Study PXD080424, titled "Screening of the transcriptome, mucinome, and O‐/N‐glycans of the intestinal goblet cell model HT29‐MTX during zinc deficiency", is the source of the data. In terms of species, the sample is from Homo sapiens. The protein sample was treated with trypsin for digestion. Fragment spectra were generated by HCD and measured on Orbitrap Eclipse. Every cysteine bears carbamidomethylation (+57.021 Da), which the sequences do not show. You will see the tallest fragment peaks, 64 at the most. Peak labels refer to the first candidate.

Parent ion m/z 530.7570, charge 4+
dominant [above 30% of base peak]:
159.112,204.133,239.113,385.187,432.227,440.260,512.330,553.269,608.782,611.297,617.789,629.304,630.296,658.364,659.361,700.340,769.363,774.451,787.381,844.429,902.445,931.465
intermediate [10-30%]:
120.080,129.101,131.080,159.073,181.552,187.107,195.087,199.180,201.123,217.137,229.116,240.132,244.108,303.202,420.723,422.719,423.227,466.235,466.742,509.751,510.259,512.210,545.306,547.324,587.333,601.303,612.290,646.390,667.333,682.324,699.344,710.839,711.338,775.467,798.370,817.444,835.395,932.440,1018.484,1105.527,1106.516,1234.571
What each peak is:
- y2, 204.133
- y3, 303.202
- y4, 440.260
- y5, 587.333
- y6, 658.364
- y8, 844.429
- y8^2, 422.719
- y9, 931.465
- y9^2, 466.235
- y10, 1018.484
- y10^2, 509.751
- y11, 1105.527
- y11^2, 553.269
- y12, 1234.571
- y12^2, 617.789
- y14^2, 710.839
- b2, 239.113
- b6, 629.304
- b7, 700.340
- b8, 787.381
- y1-H2O, 129.101
- y2-NH3, 187.107
- y12-H2O^2, 608.782
- y19-H2O^2, 932.440
- b6-H2O, 611.297
- b7-H2O, 682.324
- b8-H2O, 769.363
- b8-H2O^2, 385.187
- internal VE-CO, 201.123
- internal VE, 229.116
- immonium F, 120.080
- y14^2 13C, 711.338
Suggested sequence: HTFSGVASVESSSGEAFHVGK (99%)
PTMs: none
Calculated mass: 2118.9970 Da
Precursor mass error: +0.9 ppm
Intensity explained: 59%
Backbone bonds with an ion: 14 of 20
Order taken from the database: H1-T2, F3-V6, G14-E15, G20-K21